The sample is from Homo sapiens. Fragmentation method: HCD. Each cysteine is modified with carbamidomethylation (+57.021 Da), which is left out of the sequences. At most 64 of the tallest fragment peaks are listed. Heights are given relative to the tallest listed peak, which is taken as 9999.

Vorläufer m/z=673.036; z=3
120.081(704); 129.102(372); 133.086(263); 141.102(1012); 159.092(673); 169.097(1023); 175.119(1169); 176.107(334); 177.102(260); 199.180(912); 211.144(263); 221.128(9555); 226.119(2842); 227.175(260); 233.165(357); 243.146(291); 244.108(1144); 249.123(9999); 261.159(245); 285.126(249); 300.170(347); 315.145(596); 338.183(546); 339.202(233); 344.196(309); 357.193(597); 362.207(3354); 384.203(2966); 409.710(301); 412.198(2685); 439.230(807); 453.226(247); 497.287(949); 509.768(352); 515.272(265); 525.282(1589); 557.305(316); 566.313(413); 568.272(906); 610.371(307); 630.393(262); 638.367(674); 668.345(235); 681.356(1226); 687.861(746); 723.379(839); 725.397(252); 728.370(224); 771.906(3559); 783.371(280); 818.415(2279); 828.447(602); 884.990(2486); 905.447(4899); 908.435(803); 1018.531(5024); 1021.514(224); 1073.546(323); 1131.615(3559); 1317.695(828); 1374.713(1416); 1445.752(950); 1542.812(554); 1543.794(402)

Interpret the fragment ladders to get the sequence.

The 3+ precursor at m/z 673.036 corresponds to a neutral mass of 2016.086 Da.

In the y series, reading runs from the C-terminus and begins at water plus a proton (19.018):
y1 175.119: +156.101 = R
y2 338.183: +163.064 = Y
y3 439.230: +101.047 = T
y4 568.272: +129.042 = E
y5 681.356: +113.084 = L/I
y6 818.415: +137.059 = H
y7 905.447: +87.032 = S
y8 1018.531: +113.084 = L/I
y9 1131.615: +113.084 = L/I
y10 1317.695: +186.080 = W
y11 1374.713: +57.018 = G
y12 1445.752: +71.039 = A
y13 1542.812: +97.060 = P
The last y ion falls 474.28 short of MH+, which corresponds to a stretch that the mass alone does not identify

b ladder, starting at 1.007 for a proton, read from the N-terminus:
b2 249.123: +248.116 = a gap (could be F + T, in either order)
b3 362.207: +113.084 = L/I

Between the cleavages of b 362.207 and y 1542.812, by the precursor mass: 113.08 = L/I

From these steps alone: <gap 248.116>LLPAGWLLSHLETYR. L stands for leucine or isoleucine, which have the same mass.

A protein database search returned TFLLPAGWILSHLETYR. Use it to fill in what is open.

TF weighs 248.116, for the gap of 248.116.
Total: 2016.083 Da calculated, 2016.086 Da from the precursor.

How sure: 99%
Assigned peaks:
mz,ion
249.123,b2
221.128,a2
1018.531,y8
905.447,y7
771.906,y13 2+
1131.615,y9
362.207,b3
226.119,int. PAG
412.198,int. PAGW
884.990,y15 2+
818.415,y6
525.282,int. PAGWI
1374.713,y11
681.356,y5
175.119,y1
244.108,int. GW
169.097,int. PA
141.102,int. PA-CO
1445.752,y12
199.180,int. LL-CO
568.272,y4
723.379,y12 2+
1317.695,y10
439.230,y3
687.861,y11 2+
120.081,immonium F
638.367,int. PAGWIL
159.092,immonium W
828.447,y14 2+
357.193,int. GWI
315.145,int. AGW
1542.812,y13
338.183,y2
566.313,y9 2+
233.165,int. FL-CO
509.768,y8 2+
300.170,int. WI
557.305,y9-H2O 2+
344.196,b3-H2O
409.710,y6 2+
211.144,int. LP
227.175,int. LL
453.226,y7 2+
261.159,int. FL
339.202,int. LPAG